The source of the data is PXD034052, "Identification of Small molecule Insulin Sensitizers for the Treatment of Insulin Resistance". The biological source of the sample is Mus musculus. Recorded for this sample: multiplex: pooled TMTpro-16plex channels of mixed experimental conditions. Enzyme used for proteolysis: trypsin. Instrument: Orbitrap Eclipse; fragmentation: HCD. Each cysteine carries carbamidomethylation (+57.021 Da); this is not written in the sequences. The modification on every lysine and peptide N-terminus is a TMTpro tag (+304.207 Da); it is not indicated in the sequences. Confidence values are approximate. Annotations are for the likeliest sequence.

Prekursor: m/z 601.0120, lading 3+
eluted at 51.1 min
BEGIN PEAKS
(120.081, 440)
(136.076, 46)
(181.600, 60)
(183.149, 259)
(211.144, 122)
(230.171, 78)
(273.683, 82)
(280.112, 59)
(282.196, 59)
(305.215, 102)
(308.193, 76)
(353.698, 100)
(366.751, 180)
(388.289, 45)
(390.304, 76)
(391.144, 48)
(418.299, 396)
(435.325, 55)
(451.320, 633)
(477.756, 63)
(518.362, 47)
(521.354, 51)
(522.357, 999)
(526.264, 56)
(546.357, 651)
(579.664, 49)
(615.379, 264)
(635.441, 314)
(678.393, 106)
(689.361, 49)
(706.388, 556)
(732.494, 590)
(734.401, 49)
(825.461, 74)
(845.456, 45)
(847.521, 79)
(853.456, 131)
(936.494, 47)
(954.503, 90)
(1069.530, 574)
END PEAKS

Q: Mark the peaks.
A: 451.320 = y1 +K; 522.357 = y2 +A; 635.441 = y3 +L; 732.494 = y4 +P; 366.751 = y4++; 847.521 = y5 +D; 418.299 = b1 +L; 546.357 = b2 +Q; 706.388 = b3 +C; 853.456 = b4 +F; 954.503 = b5 +T; 1069.530 = b6 +D; 689.361 = b3-NH3; 936.494 = b5-H2O; 390.304 = a1; 518.362 = a2; 678.393 = a3; 825.461 = a4; 183.149 = internal PL-CO; 211.144 = internal PL; 120.081 = imm. F; 305.215 = whole tag

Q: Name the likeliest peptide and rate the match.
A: LQCFTDPLAK
Confidence in the match: 0.99

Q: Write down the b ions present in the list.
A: b1, b2, b3, b4, b5 and b6.

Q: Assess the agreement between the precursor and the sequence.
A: The error is +2.3 ppm, given a calculated m/z of 601.0106.

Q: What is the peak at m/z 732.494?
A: The signal at m/z 732.494 corresponds to y4, namely the last 4 residues (PLAK), charge 1+.

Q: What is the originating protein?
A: DNA replication licensing factor MCM4 (Mcm4, P49717), residues 169 to 178.